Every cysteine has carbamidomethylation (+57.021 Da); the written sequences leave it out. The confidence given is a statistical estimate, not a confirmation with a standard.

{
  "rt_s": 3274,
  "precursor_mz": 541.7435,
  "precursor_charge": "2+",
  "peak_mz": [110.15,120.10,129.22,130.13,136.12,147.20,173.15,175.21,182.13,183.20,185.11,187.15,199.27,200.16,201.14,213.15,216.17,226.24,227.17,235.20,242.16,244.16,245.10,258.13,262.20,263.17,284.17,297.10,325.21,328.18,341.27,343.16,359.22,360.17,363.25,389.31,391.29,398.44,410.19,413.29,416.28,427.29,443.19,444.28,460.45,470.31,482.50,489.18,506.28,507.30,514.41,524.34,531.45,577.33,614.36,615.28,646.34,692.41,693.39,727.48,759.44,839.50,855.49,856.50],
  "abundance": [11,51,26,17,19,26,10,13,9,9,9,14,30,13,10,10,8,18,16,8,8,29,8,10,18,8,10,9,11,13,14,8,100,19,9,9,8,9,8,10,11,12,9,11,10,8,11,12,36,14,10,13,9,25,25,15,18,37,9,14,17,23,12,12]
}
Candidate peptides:
#1 [Formyl]-TNFDAFPDK | good
Chemical formula: C49H67N11O17 | Explained intensity: 42% | Bond coverage: 5 of 8 | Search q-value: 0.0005 | Observed mass: 1081.472 Da | Order taken from the database: T1-N2, D4-F6
Fragment assignments:
immonium F 120.10
y1 147.20
a2 216.17
b2-H2O 226.24
b2 244.16
y2 262.20
y3-H2O 341.27
y3 359.22
y3 isotope 360.17
a3 363.25
b3 391.29
y4 or b4 506.28
y5 or b5 577.33
y6 692.41
y6 isotope 693.39
y7 839.50

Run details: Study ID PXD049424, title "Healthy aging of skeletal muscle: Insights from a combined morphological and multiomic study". Organism of origin: Homo sapiens. Sample conditions: material: skeletal muscle biopsy; clinical group: healthy (no neuromuscular disorder); extract: whole tissue protein lysate, tryptic digest. The digesting enzyme was trypsin. Fragmentation was carried out by HCD, with Orbitrap Fusion Lumos as the instrument. Fragments were measured at unit resolution, so match them within 0.5 m/z.